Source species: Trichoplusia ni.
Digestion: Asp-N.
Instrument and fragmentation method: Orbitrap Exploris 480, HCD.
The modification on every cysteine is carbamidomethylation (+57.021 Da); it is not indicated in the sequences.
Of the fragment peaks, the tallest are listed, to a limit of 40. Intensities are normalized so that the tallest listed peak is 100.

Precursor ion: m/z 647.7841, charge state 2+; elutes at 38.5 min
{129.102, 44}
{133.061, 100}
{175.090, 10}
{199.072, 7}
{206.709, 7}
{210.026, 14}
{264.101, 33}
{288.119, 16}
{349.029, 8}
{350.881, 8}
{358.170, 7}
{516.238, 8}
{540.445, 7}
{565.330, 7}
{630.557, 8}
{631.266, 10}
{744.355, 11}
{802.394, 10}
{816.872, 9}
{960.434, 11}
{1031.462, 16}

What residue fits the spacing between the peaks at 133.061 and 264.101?
Measured gap 131.040 versus residue mass 131.040: a match to methionine (M).

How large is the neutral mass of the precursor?
Neutral mass = 2 × (m/z − 1.00728) = 1293.554 Da.

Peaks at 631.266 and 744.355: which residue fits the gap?
The gap equals 113.089 and corresponds to leucine or isoleucine (L/I), which has a residue mass of 113.084.

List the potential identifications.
{"DNKTGDISEAMN": "firm, 99%"}

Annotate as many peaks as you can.
133.061 [y1], 264.101 [y2], 288.119 [int. SEA], 358.170 [b3], 516.238 [b5], 631.266 [b6], 744.355 [b7], 960.434 [b9], 1031.462 [b10]

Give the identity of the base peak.
The peak at m/z 133.061 is the ion y1, which here means the last residue (N), charge 1+.

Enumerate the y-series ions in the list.
y1 and y2.